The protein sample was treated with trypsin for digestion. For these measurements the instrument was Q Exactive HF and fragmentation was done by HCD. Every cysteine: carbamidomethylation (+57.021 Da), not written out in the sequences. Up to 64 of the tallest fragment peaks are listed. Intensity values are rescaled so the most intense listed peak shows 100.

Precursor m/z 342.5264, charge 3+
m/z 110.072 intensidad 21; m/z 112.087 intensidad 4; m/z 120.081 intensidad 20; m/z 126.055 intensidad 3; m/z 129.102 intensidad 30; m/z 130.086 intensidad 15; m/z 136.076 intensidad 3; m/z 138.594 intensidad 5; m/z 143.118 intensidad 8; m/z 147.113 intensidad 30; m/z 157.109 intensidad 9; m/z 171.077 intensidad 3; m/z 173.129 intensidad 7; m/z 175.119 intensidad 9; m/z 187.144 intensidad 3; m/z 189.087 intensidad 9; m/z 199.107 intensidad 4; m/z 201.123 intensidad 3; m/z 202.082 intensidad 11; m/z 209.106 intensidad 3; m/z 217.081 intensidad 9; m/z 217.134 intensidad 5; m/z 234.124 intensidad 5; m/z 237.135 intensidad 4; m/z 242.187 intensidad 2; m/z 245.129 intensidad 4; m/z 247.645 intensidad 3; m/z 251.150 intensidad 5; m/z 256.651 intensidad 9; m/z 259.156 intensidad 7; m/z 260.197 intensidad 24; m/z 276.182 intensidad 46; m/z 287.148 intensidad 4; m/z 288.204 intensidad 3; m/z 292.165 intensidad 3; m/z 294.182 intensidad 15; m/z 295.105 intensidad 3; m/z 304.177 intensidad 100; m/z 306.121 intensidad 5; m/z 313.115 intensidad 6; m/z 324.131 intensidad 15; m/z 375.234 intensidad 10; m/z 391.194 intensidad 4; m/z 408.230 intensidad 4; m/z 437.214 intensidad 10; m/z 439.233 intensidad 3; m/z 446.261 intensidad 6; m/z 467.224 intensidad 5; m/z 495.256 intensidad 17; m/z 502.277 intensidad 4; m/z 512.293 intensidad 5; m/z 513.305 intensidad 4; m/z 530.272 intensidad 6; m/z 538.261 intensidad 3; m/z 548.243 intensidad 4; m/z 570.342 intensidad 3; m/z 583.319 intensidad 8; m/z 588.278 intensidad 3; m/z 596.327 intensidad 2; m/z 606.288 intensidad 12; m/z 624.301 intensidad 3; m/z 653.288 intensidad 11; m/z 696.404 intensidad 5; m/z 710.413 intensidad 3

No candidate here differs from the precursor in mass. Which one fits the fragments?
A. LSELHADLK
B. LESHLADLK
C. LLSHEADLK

A. Matches (b and y ions) = 7 for A, 5 for B and 3 for C.

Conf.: 99%
Fragment ions:
ion	m/z
imm. H	110.072
y1-H2O	129.102
y1-NH3	130.086
y1	147.113
a2	173.129
b2	201.123
y2-H2O	242.187
y2	260.197
y5++	292.165
y4	446.261
y5	583.319
y6	696.404